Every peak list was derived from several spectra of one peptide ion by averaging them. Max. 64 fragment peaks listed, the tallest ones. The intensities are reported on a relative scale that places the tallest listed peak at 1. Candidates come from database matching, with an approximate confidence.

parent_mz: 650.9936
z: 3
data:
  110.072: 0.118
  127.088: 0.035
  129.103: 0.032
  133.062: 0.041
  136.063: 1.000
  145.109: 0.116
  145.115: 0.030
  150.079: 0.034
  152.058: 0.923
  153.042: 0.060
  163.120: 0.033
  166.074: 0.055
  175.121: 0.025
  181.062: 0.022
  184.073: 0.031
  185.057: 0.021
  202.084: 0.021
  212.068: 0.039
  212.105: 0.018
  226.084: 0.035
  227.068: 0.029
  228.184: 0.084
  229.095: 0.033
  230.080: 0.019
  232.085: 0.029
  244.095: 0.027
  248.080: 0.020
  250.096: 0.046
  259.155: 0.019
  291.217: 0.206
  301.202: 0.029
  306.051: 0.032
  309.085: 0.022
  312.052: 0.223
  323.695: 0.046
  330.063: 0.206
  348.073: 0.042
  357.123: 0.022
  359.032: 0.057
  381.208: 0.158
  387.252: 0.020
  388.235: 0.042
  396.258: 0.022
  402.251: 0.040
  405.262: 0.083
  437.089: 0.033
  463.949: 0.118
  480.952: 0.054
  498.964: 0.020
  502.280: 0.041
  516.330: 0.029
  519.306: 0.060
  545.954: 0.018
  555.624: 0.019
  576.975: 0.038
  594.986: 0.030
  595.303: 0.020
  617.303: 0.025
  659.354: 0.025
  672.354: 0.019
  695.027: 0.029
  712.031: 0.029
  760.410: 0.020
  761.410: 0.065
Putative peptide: (itraq4)-NK(itraq4)DDPNNNTMNNK(itraq4), probability 90%
Mods: an iTRAQ 4-plex tag on the N-terminus, an iTRAQ 4-plex tag on K2 and an iTRAQ 4-plex tag on K13
Calculated monoisotopic mass: 1949.9591 Da
Intensity explained: 17%
Order not fixed by the main ion series: K2-D3, P5-M10
Interpreted peaks:
145.109 → tag ion
259.155 → b1
291.217 → y1
323.695 → b3++
381.208 → b4++
387.252 → y2-H2O
388.235 → y2-NH3
405.262 → y2
502.280 → y3-NH3
519.306 → y3
761.410 → b4

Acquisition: Derived from Plasmodium falciparum. Ions fragmented via HCD.